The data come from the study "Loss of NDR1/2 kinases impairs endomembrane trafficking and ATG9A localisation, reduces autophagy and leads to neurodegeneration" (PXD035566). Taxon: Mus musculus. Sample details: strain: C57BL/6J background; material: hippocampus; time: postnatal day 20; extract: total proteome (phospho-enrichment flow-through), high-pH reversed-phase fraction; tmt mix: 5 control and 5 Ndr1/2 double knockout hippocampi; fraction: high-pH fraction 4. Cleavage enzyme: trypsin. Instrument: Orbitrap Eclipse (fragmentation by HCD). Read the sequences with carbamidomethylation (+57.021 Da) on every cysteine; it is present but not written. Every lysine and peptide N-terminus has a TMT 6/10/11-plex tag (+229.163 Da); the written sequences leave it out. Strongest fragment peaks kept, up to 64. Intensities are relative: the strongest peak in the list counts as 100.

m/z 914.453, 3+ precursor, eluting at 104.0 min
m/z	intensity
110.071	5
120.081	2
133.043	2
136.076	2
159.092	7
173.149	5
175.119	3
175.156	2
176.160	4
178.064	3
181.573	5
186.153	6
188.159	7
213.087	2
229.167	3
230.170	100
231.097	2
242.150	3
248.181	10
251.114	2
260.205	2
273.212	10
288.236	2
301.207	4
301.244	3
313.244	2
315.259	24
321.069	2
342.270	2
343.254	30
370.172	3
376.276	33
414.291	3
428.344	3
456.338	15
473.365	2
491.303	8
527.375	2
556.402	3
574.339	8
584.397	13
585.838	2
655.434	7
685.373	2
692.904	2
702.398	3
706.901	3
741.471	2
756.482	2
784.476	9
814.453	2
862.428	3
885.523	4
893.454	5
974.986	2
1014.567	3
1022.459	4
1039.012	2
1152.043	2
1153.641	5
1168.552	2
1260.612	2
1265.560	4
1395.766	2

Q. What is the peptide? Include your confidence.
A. LLQAETERLEGWCCQM[+15.9949]DK (almost certain)

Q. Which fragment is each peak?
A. 133.04 = imm C(cam), 159.09 = imm W, 213.09 = internal ET-H2O, 230.17 = intact tag, 231.10 = internal ET, 242.15 = internal LQ, 315.26 = a1, 321.07 = internal CC, 343.25 = b1, 376.28 = y1, 428.34 = a2, 456.34 = b2, 491.30 = y2, 556.40 = a3, 574.34 = y3-CH4SO, 584.40 = b3, 585.84 = b8^2+, 655.43 = b4, 702.40 = y4-CH4SO, 706.90 = b10^2+, 756.48 = a5, 784.48 = b5, 862.43 = y5-CH4SO, 885.52 = b6, 1014.57 = b7, 1022.46 = y6-CH4SO, 1153.64 = b8-NH3, 1265.56 = y8-CH4SO, 1395.77 = b10-NH3